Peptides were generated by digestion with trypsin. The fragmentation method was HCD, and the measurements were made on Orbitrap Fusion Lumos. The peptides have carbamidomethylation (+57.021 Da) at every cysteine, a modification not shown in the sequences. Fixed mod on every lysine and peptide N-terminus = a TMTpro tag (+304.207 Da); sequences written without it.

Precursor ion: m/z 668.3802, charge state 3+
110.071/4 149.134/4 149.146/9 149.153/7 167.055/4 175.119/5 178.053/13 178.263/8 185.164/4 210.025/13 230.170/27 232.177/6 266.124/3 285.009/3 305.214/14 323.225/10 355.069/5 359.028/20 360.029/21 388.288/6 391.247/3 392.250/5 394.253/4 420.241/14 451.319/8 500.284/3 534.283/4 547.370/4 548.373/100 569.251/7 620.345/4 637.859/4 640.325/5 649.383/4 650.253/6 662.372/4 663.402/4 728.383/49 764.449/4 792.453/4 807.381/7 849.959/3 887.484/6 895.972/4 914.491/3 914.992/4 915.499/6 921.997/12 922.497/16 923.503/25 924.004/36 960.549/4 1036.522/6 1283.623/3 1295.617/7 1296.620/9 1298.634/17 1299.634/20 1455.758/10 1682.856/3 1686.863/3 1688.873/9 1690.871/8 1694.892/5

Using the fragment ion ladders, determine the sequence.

The precursor's neutral mass is 2002.119 Da, given m/z 668.3802 and charge 3+.

y series, reading in from the C-terminus, initial value water plus a proton (19.018):
y1 451.319: +432.301 = K(+304.21)
y2 548.373: +97.054 = P
y3 663.402: +115.029 = D
y4 764.449: +101.047 = T
Difference between MH+ and the last y ion: 1238.68 = an unresolved gap

Take a proton (1.007) as the start and read the b series from the N-terminus:
b1 420.241: +419.234 = D with the terminal +304.21
b2 534.283: +114.042 = N
b(n) 807.381: +273.098 = a gap that could be C(+57.02) + L/I, or S + W
b(n) 1455.758: +648.377 = an unresolved gap
MH+ less water exceeds the last b ion by 529.36, corresponding to a gap that could be K(+304.21) + P

Given the precursor mass, the b ion at 807.381 and the y ion at 764.449 break bonds that are 432.30 apart: K(+304.21)

These steps get as far as DN<273.098>KTDPK, leaving the gaps open.

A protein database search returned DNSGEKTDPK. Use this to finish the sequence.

The gap of 273.098 is SGE, calculated 273.096.
Whole peptide: calculated 2002.115 Da, measured 2002.119.

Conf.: 0.99
Peak annotations: whole tag (305.214), a1 (392.250), b1 (420.241), y1 (451.319), b2 (534.283), y2 (548.373), b6 2+ (620.345), internal KTD (649.383), parent-H2O 3+ (662.372), y3 (663.402), b8 2+ (728.383), y4 (764.449), y9 2+ (792.453), b5 (807.381), b8 (1455.758)